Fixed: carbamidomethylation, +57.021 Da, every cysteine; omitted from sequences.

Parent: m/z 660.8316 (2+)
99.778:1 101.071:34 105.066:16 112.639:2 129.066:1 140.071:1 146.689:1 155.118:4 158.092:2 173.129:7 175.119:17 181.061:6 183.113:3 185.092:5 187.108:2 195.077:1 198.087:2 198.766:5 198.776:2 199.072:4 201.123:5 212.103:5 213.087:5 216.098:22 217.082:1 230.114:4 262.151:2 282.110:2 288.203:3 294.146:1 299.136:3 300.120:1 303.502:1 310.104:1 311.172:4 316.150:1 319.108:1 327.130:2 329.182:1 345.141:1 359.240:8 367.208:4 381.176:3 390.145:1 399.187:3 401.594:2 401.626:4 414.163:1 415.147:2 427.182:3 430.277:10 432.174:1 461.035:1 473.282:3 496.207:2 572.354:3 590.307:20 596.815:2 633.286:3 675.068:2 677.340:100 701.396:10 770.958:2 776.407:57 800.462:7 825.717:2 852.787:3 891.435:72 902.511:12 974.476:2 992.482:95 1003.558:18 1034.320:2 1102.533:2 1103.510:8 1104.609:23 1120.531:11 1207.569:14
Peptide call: LSQTDVSCAALR (prob. 0.99)
Error: -1.3 ppm
Cleavages seen: 11 of 11
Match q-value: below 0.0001
From protein: 16 kDa calcium-binding protein (A0A5K4F4R6)
Protein's organism: Schistosoma mansoni
Neutral mass: 1319.649 Da
Residues whose order the peaks leave open: none
Matched peaks:
m/z 101.07: Imm-Q
m/z 158.09: y1-NH3
m/z 173.13: a2
m/z 175.12: y1
m/z 183.11: b2-H2O
m/z 187.11: VS internal
m/z 199.07: TD-H2O internal
m/z 201.12: b2
m/z 212.10: QT-H2O internal
m/z 217.08: TD internal
m/z 230.11: QT internal
m/z 288.20: y2
m/z 311.17: b3-H2O
m/z 316.15: TDV internal
m/z 319.11: SCA internal
m/z 327.13: QTD-H2O internal
m/z 329.18: b3
m/z 345.14: QTD internal
m/z 359.24: y3
m/z 390.15: SCAA internal
m/z 430.28: y4
m/z 432.17: SQTD internal
m/z 590.31: y5
m/z 677.34: y6
m/z 776.41: y7
m/z 891.44: y8
m/z 974.48: y9-H2O
m/z 992.48: y9
m/z 1102.53: y10-H2O
m/z 1103.51: y10-NH3
m/z 1120.53: y10
m/z 1207.57: y11
Further peaks fit a co-eluting peptide: SQTTTVEVNLAR/2 at m/z 659.85, with b2 216.10, y4 473.28, y5 572.35, y6 701.40, y7 800.46

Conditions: The specimen is from Schistosoma mansoni. Digestion was done with trypsin.